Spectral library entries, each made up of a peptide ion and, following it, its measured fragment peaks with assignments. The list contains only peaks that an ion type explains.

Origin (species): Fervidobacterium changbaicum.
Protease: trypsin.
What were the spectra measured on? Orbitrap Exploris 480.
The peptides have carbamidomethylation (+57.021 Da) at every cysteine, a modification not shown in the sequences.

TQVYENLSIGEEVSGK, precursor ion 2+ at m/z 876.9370
136.075[11] imm(Y)
230.114[100] b2
291.166[21] y3
329.181[32] b3
705.343[22] y7
818.437[16] y8
905.460[20] y9
1132.574[16] y11
1261.619[18] y12
1424.696[22] y13
Estimated confidence: 99%